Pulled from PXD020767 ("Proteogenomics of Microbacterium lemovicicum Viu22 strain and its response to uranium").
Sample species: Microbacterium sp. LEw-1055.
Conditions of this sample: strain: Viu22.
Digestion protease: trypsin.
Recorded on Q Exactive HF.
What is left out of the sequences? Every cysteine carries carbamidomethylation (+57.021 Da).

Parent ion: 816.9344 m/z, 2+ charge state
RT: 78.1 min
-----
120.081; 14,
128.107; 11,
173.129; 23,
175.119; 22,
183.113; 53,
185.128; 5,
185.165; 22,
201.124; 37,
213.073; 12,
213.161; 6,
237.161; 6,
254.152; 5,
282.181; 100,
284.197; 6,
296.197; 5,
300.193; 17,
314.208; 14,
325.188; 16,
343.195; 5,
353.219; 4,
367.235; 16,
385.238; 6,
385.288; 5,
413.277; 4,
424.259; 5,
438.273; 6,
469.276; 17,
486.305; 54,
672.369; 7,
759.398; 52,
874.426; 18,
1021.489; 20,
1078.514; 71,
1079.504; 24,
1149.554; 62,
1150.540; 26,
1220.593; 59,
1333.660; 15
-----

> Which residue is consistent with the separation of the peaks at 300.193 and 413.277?
Here the gap is 113.084, a match for leucine or isoleucine (L/I) with its residue mass of 113.084.

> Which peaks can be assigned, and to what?
175.119 y1
486.305 y4
672.369 y6
759.398 y7
874.426 y8
1021.489 y9
1078.514 y10
1149.554 y11
1220.593 y12
201.124 b2
300.193 b3
413.277 b4
469.276 y4-NH3
183.113 b2-H2O
282.181 b3-H2O
173.129 a2
185.128 int. IA
185.165 int. VI-CO
213.161 int. VI
284.197 int. VIA
296.197 int. TVI-H2O
314.208 int. TVI
120.081 immonium F

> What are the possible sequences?
VTVIAAGFDSGEPTLR (prob. 99%)

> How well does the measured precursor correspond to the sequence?
+1.4 ppm, based on a calculated m/z of 816.9332.

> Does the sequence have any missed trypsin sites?
Count: 0.

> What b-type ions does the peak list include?
b2, b3 and b4.

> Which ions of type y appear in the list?
y1, y4, y6, y7, y8, y9, y10, y11 and y12.